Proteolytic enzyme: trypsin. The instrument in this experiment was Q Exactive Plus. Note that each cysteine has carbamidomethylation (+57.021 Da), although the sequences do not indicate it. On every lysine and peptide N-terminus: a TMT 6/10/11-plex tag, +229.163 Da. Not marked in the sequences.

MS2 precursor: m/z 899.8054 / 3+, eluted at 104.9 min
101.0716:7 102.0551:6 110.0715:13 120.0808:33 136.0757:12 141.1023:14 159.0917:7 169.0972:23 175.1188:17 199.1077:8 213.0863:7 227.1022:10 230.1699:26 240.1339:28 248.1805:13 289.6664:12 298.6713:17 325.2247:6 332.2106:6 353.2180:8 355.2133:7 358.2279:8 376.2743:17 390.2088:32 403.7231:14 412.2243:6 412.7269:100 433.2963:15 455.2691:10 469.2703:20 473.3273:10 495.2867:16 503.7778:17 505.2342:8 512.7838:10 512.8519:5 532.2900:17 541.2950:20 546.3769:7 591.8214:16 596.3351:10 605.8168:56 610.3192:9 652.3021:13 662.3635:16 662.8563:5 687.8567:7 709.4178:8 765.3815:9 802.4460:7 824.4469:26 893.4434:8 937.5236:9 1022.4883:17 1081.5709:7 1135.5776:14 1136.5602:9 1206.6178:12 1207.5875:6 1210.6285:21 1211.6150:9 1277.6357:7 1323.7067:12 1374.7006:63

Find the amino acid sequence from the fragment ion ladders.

With a charge of 3+, the precursor at m/z 899.8054 amounts to 2696.394 Da as a neutral molecule.

y ladder, starting at 19.018 for water plus a proton, read from the C-terminus:
y1 175.1188: +156.1010 = R
y3 390.2088: +215.0900 = a mass that would fit N + T, or Q + S
y4 505.2342: +115.0254 = D
y5 652.3021: +147.0679 = F
y6 765.3815: +113.0794 = L/I
y7 893.4434: +128.0619 = Q
y8 1022.4883: +129.0449 = E
y9 1135.5776: +113.0893 = L/I
y10 1206.6178: +71.0402 = A
y11 1277.6357: +71.0179 = A
y12 1374.7006: +97.0649 = P
Delta mass, final y ion to intact peptide (MH+): 1322.70 = residues left unassigned

b-ion ladder, read starting at the N-terminus, from a single proton (1.007):
b(n) 358.2279: +357.2206 = a mass that would fit Q, or A + G, after taking off the terminal +229.16
b(n) 495.2867: +137.0588 = H
b(n) 596.3351: +101.0484 = T
b(n) 709.4178: +113.0827 = L/I
b(n) 824.4469: +115.0291 = D
b(n) 937.5236: +113.0767 = L/I
b(n) 1081.5709: +144.0473 = a mass that would fit G + S
b(n) 1210.6285: +129.0576 = E
b(n) 1323.7067: +113.0782 = L/I

Reading, N- to C-terminus: [gap 357.2206]HTLDL[gap 144.0473]ELPAALEQLFD[gap 215.0900]R (unresolved stretches are given as masses). Read L as L or I.

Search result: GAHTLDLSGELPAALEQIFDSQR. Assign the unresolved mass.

(tmt)-GA accounts for the 357.2206 gap (calc. 357.222).
SG accounts for the 144.0473 gap (calc. 144.053).
SQ accounts for the 215.0900 gap (calc. 215.091).
Whole peptide: calculated 2696.397 Da, measured 2696.394.

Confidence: very high, 99%
Annotation:
| m/z | ion |
|---|---|
| 101.0716 | imm(Q) |
| 102.0551 | imm(E) |
| 110.0715 | imm(H) |
| 120.0808 | imm(F) |
| 141.1023 | int. PA-CO |
| 169.0972 | int. PA |
| 175.1188 | y1 |
| 230.1699 | cleaved tag |
| 240.1339 | int. PAA |
| 289.6664 | b4-H2O 2+ |
| 298.6713 | b4 2+ |
| 353.2180 | int. LPAA |
| 355.2133 | b5 2+ |
| 358.2279 | b2 |
| 390.2088 | y3 |
| 403.7231 | b6-H2O 2+ |
| 412.7269 | b6 2+ |
| 469.2703 | b7 2+ |
| 495.2867 | b3 |
| 503.7778 | b8-H2O 2+ |
| 505.2342 | y4 |
| 512.7838 | b8 2+ |
| 532.2900 | b9-H2O 2+ |
| 541.2950 | b9 2+ |
| 596.3351 | b4 |
| 605.8168 | b10 2+ |
| 610.3192 | int. PAALEQ |
| 652.3021 | y5 |
| 662.3635 | b11 2+ |
| 687.8567 | y12 2+ |
| 709.4178 | b5 |
| 765.3815 | y6 |
| 824.4469 | b6 |
| 893.4434 | y7 |
| 937.5236 | b7 |
| 1022.4883 | y8 |
| 1081.5709 | b9 |
| 1135.5776 | y9 |
| 1206.6178 | y10 |
| 1210.6285 | b10 |
| 1277.6357 | y11 |
| 1323.7067 | b11 |
| 1374.7006 | y12 |